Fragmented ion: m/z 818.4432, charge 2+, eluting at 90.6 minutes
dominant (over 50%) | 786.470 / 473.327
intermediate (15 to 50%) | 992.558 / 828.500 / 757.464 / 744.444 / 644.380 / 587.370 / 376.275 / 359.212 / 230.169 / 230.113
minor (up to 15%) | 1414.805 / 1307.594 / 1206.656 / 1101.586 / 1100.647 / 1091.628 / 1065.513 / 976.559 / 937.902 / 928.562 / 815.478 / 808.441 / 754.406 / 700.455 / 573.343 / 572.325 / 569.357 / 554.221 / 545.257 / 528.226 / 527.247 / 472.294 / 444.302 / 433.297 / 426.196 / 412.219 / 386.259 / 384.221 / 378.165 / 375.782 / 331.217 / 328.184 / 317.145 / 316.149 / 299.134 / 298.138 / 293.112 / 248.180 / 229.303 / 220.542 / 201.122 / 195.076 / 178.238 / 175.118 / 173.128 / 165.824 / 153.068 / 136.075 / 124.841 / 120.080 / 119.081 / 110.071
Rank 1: TQSLDVYELNPK(tmt), probability 99%
Molecular formula: C70[13C]4H119N16[15N]O24 | Monoisotopic mass: 1634.8718 Da | Precursor error: +0.0 ppm | Matched intensity: 51% | Protein: Acid ceramidase (ASAH1, A0ABI7WUS1) | Location: 333-344 | Taxon: Felis catus | Precursor neutral mass: 1634.872 Da
Fragment ions: 136.08: immonium Y, 173.13: int. SL-CO, 201.12: int. SL, 230.11: b2, 230.17: cleaved tag, 293.11: int. YE, 298.14: int. SLD-H2O, 299.13: b3-H2O, 316.15: int. SLD, 317.15: b3, 328.18: int. LDV, 376.28: y1, 378.17: int. DVY, 412.22: b4-H2O, 473.33: y2, 527.25: b5-H2O, 528.23: b5-NH3, 545.26: b5, 569.36: y3-H2O, 587.37: y3, 700.46: y4, 992.56: y6, 1091.63: y7, 1206.66: y8

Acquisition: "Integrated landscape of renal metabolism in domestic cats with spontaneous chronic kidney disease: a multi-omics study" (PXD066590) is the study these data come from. The sample was sourced from Felis catus. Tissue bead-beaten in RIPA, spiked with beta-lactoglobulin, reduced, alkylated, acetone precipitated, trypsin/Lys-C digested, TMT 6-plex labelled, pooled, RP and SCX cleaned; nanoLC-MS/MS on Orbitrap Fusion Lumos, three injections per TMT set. Recorded for this sample: material: kidney cortex. Protease used: trypsin. Instrument of acquisition: Orbitrap Fusion Lumos.